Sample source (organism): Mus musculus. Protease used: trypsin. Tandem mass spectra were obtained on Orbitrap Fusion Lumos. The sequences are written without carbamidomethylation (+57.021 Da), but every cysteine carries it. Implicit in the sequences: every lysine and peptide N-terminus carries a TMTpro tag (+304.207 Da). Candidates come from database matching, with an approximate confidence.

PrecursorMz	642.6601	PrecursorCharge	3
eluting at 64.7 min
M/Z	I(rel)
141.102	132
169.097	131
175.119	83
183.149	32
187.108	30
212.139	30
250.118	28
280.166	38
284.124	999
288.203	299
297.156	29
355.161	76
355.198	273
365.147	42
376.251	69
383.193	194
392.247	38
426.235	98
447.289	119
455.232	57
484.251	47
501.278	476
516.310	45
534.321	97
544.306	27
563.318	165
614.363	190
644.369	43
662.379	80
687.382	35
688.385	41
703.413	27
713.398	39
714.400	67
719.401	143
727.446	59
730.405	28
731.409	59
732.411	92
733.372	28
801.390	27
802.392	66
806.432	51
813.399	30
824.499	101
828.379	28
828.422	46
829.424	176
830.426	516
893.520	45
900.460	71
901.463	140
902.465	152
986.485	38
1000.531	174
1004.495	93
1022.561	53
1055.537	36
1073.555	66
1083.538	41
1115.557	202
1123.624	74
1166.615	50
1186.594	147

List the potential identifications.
{"AASQGSES[Phospho]PLLPTQR": 0.99}

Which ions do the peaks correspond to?
175.119 [y1] | 376.251 [b1] | 447.289 [b2] | 484.251 [y4-NH3] | 501.278 [y4] | 516.310 [b3-H2O] | 534.321 [b3] | 614.363 [y5] | 644.369 [b4-H2O] | 662.379 [b4] | 719.401 [b5] | 727.446 [y6] | 806.432 [b6] | 824.499 [y7] | 893.520 [y8-H3PO4] | 1004.495 [b8-H3PO4] | 1022.561 [y9-H3PO4] | 1166.615 [y11-H3PO4]

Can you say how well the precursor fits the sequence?
The error is +0.2 ppm, given a calculated m/z of 642.6599.

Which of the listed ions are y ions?
y1, y4, y5, y6 and y7.

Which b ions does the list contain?
b1, b2, b3, b4, b5 and b6.